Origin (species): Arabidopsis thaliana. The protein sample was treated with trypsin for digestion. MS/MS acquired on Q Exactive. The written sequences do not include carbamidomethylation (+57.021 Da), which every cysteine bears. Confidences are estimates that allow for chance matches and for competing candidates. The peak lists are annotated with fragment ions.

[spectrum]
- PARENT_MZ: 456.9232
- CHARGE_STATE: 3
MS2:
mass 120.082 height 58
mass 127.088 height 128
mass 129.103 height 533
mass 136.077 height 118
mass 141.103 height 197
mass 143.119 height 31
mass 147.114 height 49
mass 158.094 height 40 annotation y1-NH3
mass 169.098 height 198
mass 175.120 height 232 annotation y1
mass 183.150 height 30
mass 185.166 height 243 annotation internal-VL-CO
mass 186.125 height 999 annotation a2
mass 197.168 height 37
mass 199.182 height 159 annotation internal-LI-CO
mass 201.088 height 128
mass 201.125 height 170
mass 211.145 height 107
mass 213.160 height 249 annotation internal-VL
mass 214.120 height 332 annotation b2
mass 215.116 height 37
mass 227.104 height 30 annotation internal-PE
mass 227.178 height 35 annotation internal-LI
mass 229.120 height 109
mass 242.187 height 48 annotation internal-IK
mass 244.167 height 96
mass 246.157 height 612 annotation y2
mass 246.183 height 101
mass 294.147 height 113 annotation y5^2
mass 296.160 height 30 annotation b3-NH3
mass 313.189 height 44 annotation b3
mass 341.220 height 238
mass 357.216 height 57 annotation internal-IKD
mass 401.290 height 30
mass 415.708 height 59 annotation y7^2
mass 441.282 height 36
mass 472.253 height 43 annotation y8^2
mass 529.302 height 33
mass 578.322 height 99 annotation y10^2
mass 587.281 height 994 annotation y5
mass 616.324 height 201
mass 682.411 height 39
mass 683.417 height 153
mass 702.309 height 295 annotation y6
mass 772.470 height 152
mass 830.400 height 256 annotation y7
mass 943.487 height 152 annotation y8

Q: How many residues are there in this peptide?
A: Length: 12 residues.

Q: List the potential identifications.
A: NVVLIKDPEDAR
Confidence: 0.99

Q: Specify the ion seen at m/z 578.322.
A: The ion y10^2 gives the peak at m/z 578.322; it corresponds to the last 10 residues (VLIKDPEDAR), charge 2+.

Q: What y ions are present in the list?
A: y1, y2, y5, y6, y7, y8 and y10.

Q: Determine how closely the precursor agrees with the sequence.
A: Calculation gives m/z 456.9209, hence an error of +5.0 ppm.